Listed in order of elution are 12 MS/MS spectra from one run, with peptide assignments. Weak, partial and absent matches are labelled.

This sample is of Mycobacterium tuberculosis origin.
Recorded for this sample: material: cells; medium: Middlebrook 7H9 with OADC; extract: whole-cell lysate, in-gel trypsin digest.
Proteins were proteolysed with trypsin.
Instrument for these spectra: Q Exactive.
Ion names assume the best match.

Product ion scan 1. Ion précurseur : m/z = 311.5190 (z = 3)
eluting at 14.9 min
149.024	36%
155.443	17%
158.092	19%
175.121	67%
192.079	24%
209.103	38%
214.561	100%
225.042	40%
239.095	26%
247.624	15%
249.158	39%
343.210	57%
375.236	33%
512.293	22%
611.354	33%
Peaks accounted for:
y1: 175.121
y3: 375.236
y4: 512.293
y5: 611.354
y1-NH3: 158.092
Peptide: LAHVHLSR, probability 99%
Chemical formula: C41H69N15O10 | Monoisotopic mass: 931.5352 Da | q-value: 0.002 | Source protein: Universal stress protein Rv3134c (Rv3134c, P9WFD3) | Location: 196-203 | Measured neutral mass: 931.535 Da | Order not shown by the fragments: L1-H3, L6-S7

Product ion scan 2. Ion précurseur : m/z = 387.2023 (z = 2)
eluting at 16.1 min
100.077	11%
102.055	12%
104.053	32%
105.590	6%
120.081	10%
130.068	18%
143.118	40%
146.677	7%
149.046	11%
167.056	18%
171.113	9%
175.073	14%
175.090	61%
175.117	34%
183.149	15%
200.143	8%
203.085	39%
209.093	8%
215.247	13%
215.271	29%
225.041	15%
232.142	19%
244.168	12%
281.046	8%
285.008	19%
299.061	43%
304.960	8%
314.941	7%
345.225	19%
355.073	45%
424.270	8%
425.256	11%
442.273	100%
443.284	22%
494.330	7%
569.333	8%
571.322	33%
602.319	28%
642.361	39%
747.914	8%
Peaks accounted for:
y1: 175.117
y2: 232.142
y3: 345.225
y4: 442.273
y5: 571.322
y6: 642.361
b2: 203.085
y4-H2O: 424.270
y4-NH3: 425.256
a2: 175.090
internal IG-CO: 143.118
internal IG: 171.113
imm E: 102.055
imm M: 104.053
Peptide: MAEPIGR, probability 99%
Chemical formula: C32H56N10O10S | Monoisotopic mass: 772.3902 Da | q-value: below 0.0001 | Source protein: Uncharacterized protein Rv2627c (Rv2627c, P9WL67) | Location: 321-327 | Measured neutral mass: 772.390 Da | Order not shown by the fragments: none

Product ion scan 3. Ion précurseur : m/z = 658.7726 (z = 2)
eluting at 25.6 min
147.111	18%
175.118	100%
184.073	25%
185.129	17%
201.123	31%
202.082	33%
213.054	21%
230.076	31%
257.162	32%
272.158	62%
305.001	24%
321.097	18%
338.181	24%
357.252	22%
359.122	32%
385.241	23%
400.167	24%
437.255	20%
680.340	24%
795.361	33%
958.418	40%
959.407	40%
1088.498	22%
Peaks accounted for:
y1: 175.118
y2: 338.181
y3: 437.255
y5: 680.340
y6: 795.361
y7: 958.418
b2: 230.076
b3: 359.122
b2-NH3: 213.054
a2: 202.082
Peptide: NDEYDNEVYR, probability 99%
Chemical formula: C55H77N15O23 | Monoisotopic mass: 1315.5317 Da | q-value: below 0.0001 | Source protein: Adenosylhomocysteinase (ahcY, P9WGV3) | Location: 439-448 | Measured neutral mass: 1315.531 Da | Order not shown by the fragments: N1-D2, N6-E7

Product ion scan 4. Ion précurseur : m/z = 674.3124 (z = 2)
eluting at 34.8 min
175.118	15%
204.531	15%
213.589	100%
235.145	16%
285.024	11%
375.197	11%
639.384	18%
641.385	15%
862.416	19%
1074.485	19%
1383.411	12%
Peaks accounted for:
y1: 175.118
y3: 375.197
y8: 862.416
y10: 1074.485
Peptide: WSPDSGETIAER, probability 90%
Chemical formula: C57H86N16O22 | Monoisotopic mass: 1346.6103 Da | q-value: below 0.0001 | Source protein: Polyketide synthase Pks13 (pks13, I6X8D2) | Location: 1226-1237 | Measured neutral mass: 1346.610 Da | Order not shown by the fragments: W1-S2, P3-D4, S5-I9, A10-E11

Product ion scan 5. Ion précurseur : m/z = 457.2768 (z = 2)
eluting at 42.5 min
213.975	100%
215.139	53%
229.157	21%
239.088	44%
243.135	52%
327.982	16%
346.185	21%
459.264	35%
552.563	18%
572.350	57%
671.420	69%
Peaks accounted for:
y3: 346.185
y4: 459.264
y5: 572.350
y6: 671.420
b2: 243.135
a2: 215.139
Peptide: LEVLINGR, probability 99%
Chemical formula: C40H72N12O12 | Monoisotopic mass: 912.5393 Da | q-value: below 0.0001 | Source protein: Alanine racemase (alr, P9WQA9) | Location: 302-309 | Measured neutral mass: 912.539 Da | Order not shown by the fragments: L1-E2, N6-R8

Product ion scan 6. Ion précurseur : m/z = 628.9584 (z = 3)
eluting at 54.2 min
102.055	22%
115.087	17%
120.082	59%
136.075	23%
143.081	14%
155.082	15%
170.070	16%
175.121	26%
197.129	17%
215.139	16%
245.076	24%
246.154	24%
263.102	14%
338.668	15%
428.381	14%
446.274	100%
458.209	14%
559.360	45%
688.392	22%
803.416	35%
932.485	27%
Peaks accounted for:
y1: 175.121
y2: 246.154
y4: 446.274
y5: 559.360
y6: 688.392
y7: 803.416
y8: 932.485
b2: 143.081
a2: 115.087
internal ED: 245.076
internal FD: 263.102
imm E: 102.055
imm F: 120.082
imm Y: 136.075
Peptide: AAFDYADGAAEDELSIAR, probability 90%
Chemical formula: C81H121N21O31 | Monoisotopic mass: 1883.8537 Da | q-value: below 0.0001 | Source protein: Putative L-lactate dehydrogenase (lldD2, A0A5R1ZC78) | Location: 51-68 | Measured neutral mass: 1883.853 Da | Order not shown by the fragments: F3-A10, S15-I16

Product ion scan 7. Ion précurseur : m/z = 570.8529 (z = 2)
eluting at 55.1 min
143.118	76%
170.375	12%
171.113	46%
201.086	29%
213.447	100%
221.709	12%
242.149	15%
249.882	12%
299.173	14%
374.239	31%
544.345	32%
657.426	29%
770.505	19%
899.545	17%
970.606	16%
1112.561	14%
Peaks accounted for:
y4: 374.239
y6: 544.345
y7: 657.426
y8: 770.505
y9: 899.545
y10: 970.606
b2: 171.113
b3: 242.149
a2: 143.118
internal AE: 201.086
internal AVAG: 299.173
Peptide: AVAELLAVAGVK, probability 99%
Chemical formula: C52H93N13O15 | Monoisotopic mass: 1139.6914 Da | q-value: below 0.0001 | Measured neutral mass: 1139.691 Da | Order not shown by the fragments: A1-V2, A7-V8, A9-K12

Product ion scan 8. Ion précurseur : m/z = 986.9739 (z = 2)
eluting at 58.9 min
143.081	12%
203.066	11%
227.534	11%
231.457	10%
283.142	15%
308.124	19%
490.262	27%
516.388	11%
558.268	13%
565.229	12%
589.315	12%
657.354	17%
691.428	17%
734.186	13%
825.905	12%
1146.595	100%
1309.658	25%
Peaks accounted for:
y5: 490.262
y11: 1146.595
y12: 1309.658
b2: 143.081
internal DS: 203.066
internal PGQ: 283.142
internal SGY: 308.124
internal PGQFQ: 558.268
Peptide: AAVDSGYYPGQFQVGQTGK, probability 60%
Measured neutral mass: 1971.933 Da

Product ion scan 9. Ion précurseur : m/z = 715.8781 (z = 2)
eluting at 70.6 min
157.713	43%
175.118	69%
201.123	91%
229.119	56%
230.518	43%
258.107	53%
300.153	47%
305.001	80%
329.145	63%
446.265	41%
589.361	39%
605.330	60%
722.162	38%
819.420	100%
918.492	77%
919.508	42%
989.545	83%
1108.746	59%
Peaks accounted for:
y1: 175.118
y5: 605.330
y7: 819.420
y8: 918.492
y9: 989.545
b3: 300.153
internal LS: 201.123
internal ADA: 258.107
internal ADAA: 329.145
Peptide: LADAAAVVDTLSER, probability 90%
Chemical formula: C60H103N17O23 | Monoisotopic mass: 1429.7413 Da | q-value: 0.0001 | Source protein: Arylamine N-acetyltransferase (nat, P9WJI5) | Location: 239-252 | Measured neutral mass: 1429.742 Da | Order not shown by the fragments: L1-D3, V8-D9, T10-E13

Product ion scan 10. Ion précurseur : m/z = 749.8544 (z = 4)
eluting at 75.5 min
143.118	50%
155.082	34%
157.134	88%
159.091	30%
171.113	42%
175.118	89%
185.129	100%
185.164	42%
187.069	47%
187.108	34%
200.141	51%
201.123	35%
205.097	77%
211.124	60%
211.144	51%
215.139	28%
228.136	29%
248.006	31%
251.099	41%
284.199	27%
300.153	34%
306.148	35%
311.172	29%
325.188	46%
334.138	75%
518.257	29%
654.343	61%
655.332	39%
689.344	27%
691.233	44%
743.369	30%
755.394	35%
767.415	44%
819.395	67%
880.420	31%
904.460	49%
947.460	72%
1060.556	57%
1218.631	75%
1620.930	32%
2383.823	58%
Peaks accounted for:
y1: 175.118
y5: 654.343
y6: 767.415
y9: 1060.556
b2: 205.097
b3: 334.138
a3: 306.148
internal GEL: 300.153
Peptide: FGELVADTGPHNYTDDGFGVHLAFFNR, probability 60%
Measured neutral mass: 2995.388 Da

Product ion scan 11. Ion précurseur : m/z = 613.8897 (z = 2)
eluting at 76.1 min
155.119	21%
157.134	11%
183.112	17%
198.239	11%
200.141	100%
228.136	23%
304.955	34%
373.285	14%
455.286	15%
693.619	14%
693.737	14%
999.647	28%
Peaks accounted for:
y3: 373.285
y9: 999.647
b2: 228.136
a2: 200.141
internal LLDL: 455.286
Peptide: NITALLDLLIK, probability 60%
Measured neutral mass: 1225.765 Da

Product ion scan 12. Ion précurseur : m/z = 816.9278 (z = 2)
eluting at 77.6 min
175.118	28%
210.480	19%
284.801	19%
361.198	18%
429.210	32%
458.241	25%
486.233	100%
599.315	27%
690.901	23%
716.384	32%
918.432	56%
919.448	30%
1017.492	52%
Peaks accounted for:
y1: 175.118
y2: 361.198
y6: 716.384
y8: 918.432
y9: 1017.492
b4-NH3: 429.210
b5-NH3: 486.233
b6-NH3: 599.315
Peptide: QGIFGLVSDAVNAWR, probability 90%
Chemical formula: C74H113N21O21 | Monoisotopic mass: 1631.8420 Da | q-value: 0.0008 | Source protein: Isocitrate lyase 2 (icl2, Q8VJU4) | Location: 326-340 | Measured neutral mass: 1631.841 Da | Order not shown by the fragments: Q1-L6, S8-D9, A10-A13